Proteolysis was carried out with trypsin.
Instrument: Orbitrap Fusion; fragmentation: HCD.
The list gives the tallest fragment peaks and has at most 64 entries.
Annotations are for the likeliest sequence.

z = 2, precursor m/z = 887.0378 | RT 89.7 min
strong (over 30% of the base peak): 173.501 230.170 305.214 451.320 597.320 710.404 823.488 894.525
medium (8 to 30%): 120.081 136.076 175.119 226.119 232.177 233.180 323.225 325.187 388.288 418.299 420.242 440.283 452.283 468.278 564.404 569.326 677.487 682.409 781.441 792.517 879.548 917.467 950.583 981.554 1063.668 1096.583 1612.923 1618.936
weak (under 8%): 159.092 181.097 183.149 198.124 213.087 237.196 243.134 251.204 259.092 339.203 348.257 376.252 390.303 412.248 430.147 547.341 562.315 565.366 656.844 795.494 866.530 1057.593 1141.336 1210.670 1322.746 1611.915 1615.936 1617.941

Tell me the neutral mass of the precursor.
Applying (m/z − 1.00728) × 2 yields 1772.061 Da.

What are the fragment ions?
{"136.08": "imm(Y)", "243.13": "internal EI", "305.21": "tag ion", "451.32": "y1", "468.28": "b1", "564.40": "y2", "569.33": "a2", "597.32": "b2", "677.49": "y3", "682.41": "a3", "710.40": "b3", "792.52": "y4", "795.49": "a4", "823.49": "b4", "866.53": "a5", "879.55": "y5", "894.53": "b5", "950.58": "y6", "981.55": "b6", "1063.67": "y7", "1096.58": "b7", "1322.75": "b9"}

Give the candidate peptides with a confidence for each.
[+304.2071]-YEILASDLLK[+304.2071]
Conf.: very strong, 99%

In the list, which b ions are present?
b1, b2, b3, b4, b5, b6, b7 and b9.

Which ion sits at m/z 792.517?
The peak at m/z 792.517 is y4: the last 4 residues (DLLK), charge 1+.